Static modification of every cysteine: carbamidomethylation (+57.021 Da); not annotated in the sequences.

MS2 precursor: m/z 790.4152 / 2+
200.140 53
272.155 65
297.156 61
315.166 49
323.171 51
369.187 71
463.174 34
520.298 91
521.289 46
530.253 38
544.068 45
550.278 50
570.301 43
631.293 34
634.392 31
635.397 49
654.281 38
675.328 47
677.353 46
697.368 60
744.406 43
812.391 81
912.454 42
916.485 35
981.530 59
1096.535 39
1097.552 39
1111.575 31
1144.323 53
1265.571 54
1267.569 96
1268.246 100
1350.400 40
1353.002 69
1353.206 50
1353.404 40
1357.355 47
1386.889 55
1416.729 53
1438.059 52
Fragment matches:
520.298 y(4)
315.166 b(4)
744.406 y(6)-18
297.156 b(4)-18
200.140 a(3)
Peptide matches:
#1 GGLSAVDAFEIHVHK (toss-up, 60%)
Precursor neutral mass: 1578.816 Da

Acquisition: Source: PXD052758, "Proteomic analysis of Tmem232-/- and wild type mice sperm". The analysed material came from Mus musculus. Sample details: material: sperm from caudal epididymis; time: 8 weeks old; multiplexed genotypes: Tmem232 knockout and wild type. Protease used: trypsin. Instrument | timsTOF Pro. Fragment m/z values are singly charged equivalents where a charge could be assigned, and as recorded otherwise.